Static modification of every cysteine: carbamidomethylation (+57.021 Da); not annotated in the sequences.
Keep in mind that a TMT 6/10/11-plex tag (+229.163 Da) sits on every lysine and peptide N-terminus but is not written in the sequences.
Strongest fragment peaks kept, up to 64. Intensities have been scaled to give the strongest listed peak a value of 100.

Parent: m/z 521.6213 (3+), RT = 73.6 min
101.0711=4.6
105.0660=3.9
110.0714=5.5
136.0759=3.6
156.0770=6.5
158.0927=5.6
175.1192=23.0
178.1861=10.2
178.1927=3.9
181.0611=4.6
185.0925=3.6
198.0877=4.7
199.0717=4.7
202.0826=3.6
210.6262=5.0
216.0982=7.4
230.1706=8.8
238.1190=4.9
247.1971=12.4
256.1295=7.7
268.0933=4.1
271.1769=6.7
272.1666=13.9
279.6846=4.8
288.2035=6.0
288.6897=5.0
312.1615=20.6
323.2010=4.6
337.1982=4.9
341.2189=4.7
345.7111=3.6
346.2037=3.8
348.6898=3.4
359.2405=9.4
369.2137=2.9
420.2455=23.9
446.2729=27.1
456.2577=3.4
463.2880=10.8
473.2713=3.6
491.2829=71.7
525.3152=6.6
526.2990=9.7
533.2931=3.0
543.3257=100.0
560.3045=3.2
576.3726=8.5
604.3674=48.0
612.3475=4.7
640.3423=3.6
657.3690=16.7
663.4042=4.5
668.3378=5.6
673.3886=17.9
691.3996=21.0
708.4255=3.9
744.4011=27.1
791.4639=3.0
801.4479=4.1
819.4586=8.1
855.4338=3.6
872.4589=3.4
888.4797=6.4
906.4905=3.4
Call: W[+3.9949]ALSQSNPSALR
P(correct): 90%
Modifications: oxidation to kynurenine on W1
Elemental formula: C65[13C]4H112N19[15N]O21
Theoretical neutral mass: 1561.8415 Da
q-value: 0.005
Protein: Transitional endoplasmic reticulum ATPase (VCP, P55072)
Protein positions: 454-465
Species: Homo sapiens
Neutral mass: 1561.842 Da
Residues whose order the peaks leave open: none
Assigned peaks: 543.3257 [y5] | 491.2829 [b2] | 604.3674 [b3] | 446.2729 [y4] | 744.4011 [y7] | 420.2455 [b1] | 175.1192 [y1] | 691.3996 [b4] | 673.3886 [b4-H2O] | 657.3690 [y6] | 272.1666 [y5²⁺] | 463.2880 [a2] | 526.2990 [y5-NH3] | 359.2405 [y3] | 230.1706 [cleaved tag] | 576.3726 [a3] | 819.4586 [b5] | 256.1295 [int. PSA] | 216.0982 [int. SQ] | 271.1769 [y2-NH3] | 525.3152 [y5-H2O] | 888.4797 [b6-H2O] | 288.2035 [y2] | 158.0927 [y1-NH3] | 238.1190 [int. PSA-H2O] | 198.0877 [int. SQ-H2O] | 101.0711 [imm Q] | 663.4042 [a4] | 801.4479 [b5-H2O] | 202.0826 [int. SN] | 640.3423 [y6-NH3] | 855.4338 [y8-NH3] | 185.0925 [int. PS] | 473.2713 [b2-H2O] | 906.4905 [b6] | 872.4589 [y8] | 791.4639 [a5] | 369.2137 [int. PSAL]

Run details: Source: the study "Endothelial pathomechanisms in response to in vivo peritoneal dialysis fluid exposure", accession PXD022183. The sample originates from Homo sapiens. The protein sample was treated with trypsin for digestion. Instrument: Q Exactive, HCD.